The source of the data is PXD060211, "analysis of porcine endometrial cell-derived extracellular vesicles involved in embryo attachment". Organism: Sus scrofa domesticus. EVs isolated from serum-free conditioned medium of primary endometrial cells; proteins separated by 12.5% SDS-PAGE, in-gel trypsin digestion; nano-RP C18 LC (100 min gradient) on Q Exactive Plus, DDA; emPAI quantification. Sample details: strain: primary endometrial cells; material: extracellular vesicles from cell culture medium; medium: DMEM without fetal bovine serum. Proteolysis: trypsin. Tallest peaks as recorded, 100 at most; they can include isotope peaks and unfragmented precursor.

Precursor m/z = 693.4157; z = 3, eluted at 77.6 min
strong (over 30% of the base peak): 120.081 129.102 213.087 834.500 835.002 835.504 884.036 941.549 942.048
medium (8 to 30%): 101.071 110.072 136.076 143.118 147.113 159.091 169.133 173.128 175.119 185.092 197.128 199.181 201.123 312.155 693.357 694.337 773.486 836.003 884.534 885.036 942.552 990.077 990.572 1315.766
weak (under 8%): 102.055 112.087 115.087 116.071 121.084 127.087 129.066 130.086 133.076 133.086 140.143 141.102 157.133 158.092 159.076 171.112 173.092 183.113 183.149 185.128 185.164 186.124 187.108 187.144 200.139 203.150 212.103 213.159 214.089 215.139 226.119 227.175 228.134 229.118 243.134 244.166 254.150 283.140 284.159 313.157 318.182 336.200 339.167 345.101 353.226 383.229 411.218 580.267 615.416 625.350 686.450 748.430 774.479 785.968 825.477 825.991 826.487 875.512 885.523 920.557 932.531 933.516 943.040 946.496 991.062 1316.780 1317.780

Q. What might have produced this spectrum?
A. VPDVPVRPGQLFSATLLLR
Confidence in the match: 0.90

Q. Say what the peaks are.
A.
mz,ion
175.119,y_1
615.416,y_5
686.450,y_6
773.486,y_7
920.557,y_8
1315.766,y_12
785.968,y_14++
834.500,y_15++
884.036,y_16++
941.549,y_17++
990.077,y_18++
197.128,b_2
312.155,b_3
411.218,b_4
158.092,y_1-NH3
825.991,y_15-NH3++
875.512,y_16-NH3++
932.531,y_17-H2O++
169.133,a_2
284.159,a_3
383.229,a_4
159.076,internal-SA
173.092,internal-AT
185.092,internal-PD-CO
187.144,internal-TL-CO
199.181,internal-LL-CO
213.087,internal-PD
215.139,internal-TL
227.175,internal-LL
283.140,internal-PGQ
353.226,internal-PVR
101.071,immonium Q
112.087,immonium R-NH3
120.081,immonium F
121.084,immonium F M+1
214.089,internal-PD M+1
313.157,b_3 M+1
826.487,y_15-NH3++ M+1
835.002,y_15++ M+1
835.504,y_15++ M+2
836.003,y_15++ M+3
884.534,y_16++ M+1
885.036,y_16++ M+2
942.048,y_17++ M+1
942.552,y_17++ M+2
990.572,y_18++ M+1
1316.780,y_12 M+1
1317.780,y_12 M+2